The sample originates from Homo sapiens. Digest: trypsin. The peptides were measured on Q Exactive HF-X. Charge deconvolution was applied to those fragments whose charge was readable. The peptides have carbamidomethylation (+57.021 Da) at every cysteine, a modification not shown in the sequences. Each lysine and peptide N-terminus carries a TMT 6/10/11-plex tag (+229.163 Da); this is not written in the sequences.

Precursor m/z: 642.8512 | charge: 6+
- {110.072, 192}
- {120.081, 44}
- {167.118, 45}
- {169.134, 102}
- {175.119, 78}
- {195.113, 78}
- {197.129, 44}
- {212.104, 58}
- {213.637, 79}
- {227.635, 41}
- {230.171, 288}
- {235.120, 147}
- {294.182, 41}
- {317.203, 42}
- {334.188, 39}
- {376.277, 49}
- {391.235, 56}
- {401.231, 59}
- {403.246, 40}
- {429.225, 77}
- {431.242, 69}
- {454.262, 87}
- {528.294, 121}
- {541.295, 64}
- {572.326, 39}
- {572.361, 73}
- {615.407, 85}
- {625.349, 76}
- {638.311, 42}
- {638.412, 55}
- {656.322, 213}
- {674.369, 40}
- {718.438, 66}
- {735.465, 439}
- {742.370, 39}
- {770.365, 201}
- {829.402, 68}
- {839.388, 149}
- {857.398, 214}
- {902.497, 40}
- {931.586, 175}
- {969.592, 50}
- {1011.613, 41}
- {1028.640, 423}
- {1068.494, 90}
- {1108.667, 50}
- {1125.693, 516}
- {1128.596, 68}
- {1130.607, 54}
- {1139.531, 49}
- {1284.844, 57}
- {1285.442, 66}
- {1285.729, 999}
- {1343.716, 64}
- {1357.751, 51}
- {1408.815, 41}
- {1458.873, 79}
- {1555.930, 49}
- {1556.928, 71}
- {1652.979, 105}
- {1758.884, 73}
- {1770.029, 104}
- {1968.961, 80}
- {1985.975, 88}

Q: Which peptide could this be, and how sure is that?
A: SHSDNSPNAFKDASSPVPPPHVPPPVPPLRPR [high, 99%]

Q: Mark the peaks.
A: [(110.072, "imm. H"), (120.081, "imm. F"), (167.118, "internal PP-CO"), (169.134, "internal PV-CO"), (175.119, "y(1)"), (195.113, "internal PP"), (197.129, "internal PV"), (212.104, "internal PN"), (227.635, "b(2) 2+"), (230.171, "intact tag"), (235.120, "internal PH"), (294.182, "internal PVP"), (317.203, "b(1)"), (334.188, "internal PHV"), (391.235, "internal PVPP"), (429.225, "internal PPPH"), (431.242, "internal PPHV"), (454.262, "b(2)"), (528.294, "internal PPPHV"), (541.295, "b(3)"), (625.349, "internal PVPPPH"), (638.311, "b(4)-H2O"), (638.412, "y(5)"), (656.322, "b(4)"), (718.438, "y(6)-NH3"), (735.465, "y(6)"), (742.370, "a(5)"), (770.365, "b(5)"), (829.402, "a(6)"), (839.388, "b(6)-H2O"), (857.398, "b(6)"), (902.497, "internal PNAFKD"), (931.586, "y(8)"), (1011.613, "y(9)-NH3"), (1028.640, "y(9)"), (1068.494, "b(8)"), (1108.667, "y(10)-NH3"), (1125.693, "y(10)"), (1139.531, "b(9)"), (1458.873, "y(13)"), (1555.930, "y(14)"), (1556.928, "y(14) isotope"), (1652.979, "y(15)"), (1758.884, "b(12)"), (1985.975, "b(15)-H2O")]

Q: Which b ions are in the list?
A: b1, b2, b3, b4, b5, b6, b8, b9 and b12.

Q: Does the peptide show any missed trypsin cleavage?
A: 1 found, after K11.

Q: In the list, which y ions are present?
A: y1, y5, y6, y8, y9, y10, y13, y14 and y15.

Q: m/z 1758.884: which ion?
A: That peak, m/z 1758.884, is b(12): the first 12 residues (SHSDNSPNAFKD), charge 1+.